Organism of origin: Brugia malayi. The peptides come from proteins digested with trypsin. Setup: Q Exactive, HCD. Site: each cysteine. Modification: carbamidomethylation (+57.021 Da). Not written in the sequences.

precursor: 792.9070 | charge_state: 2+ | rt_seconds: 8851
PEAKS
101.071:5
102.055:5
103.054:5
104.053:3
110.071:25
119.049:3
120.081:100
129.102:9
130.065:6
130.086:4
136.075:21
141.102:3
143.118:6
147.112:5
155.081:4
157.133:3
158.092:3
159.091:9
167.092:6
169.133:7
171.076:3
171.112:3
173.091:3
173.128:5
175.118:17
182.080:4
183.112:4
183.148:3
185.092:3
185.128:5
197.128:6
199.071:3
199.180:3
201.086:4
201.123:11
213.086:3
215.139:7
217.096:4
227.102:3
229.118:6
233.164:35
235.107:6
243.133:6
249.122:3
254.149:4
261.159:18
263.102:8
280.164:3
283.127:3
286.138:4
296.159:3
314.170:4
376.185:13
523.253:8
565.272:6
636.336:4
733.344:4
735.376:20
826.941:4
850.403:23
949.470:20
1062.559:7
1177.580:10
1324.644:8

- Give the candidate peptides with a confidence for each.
  FLFDLVDGLNFER
Posterior probability: 99%
Also possible: none

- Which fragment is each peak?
  imm. E 102.06, imm. F 120.08, int(GL-CO) 143.12, y1-NH3 158.09, int(GL) 171.11, y1 175.12, int(DL-CO) 201.12, int(DL) 229.12, a2 233.16, int(FD-CO) 235.11, b2 261.16, int(FD) 263.10, int(DGL) 286.14, int(LFD) 376.19, b4 523.25, y4 565.27, b5 636.34, y6 735.38, y7 850.40, y8 949.47, y9 1062.56, y10 1177.58, y11 1324.64

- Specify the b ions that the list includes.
  b2, b4 and b5.

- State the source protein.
  N-acyl-aliphatic-L-amino acid amidohydrolase (Bm17575, A0A4E9FDX0), residues 40 to 52.

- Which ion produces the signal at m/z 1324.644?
  The ion y11 accounts for m/z 1324.644: the last 11 residues (FDLVDGLNFER), charge 1+.

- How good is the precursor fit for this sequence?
  m/z (calc) = 792.9065; error = +0.7 ppm.